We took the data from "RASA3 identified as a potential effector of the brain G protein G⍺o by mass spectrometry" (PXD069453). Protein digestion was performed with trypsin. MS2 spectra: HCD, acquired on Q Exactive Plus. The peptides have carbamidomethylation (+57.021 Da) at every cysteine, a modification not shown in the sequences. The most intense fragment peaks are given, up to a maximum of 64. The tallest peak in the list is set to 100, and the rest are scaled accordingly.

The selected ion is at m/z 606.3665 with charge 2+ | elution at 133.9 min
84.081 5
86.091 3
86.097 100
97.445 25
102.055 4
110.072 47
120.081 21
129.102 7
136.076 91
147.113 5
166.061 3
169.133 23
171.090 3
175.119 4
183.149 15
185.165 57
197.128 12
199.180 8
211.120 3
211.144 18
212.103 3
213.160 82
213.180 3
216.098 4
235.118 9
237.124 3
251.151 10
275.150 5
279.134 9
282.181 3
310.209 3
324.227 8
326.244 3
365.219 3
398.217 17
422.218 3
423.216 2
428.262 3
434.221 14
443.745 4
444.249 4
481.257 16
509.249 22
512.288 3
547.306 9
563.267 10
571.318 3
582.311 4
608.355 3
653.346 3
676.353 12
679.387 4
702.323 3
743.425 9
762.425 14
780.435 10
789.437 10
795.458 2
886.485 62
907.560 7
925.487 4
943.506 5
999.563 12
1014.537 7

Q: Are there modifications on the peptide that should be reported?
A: No, nothing to report.

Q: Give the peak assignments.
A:
86.097	imm. L/I
213.160	b2
886.485	y8
185.165	a2
211.144	int. IP
183.149	int. IP-CO
434.221	y4
676.353	y6
999.563	y9
789.437	y7
563.267	y5
324.227	int. IPL
129.102	y1-H2O
907.560	b8
84.081	imm. K-NH3
147.113	y1
102.055	imm. E
444.249	y8^2+ 13C
443.745	y8^2+
582.311	int. PLIEE
653.346	int. PLIEEA
326.244	b3

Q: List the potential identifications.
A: IVIPLIEEASK [almost certain, 99%]

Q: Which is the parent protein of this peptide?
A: Dual specificity calcium/calmodulin-dependent 3',5'-cyclic nucleotide phosphodiesterase 1A (Pde1a, Q61481), residues 439 to 449.

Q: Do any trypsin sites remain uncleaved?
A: None.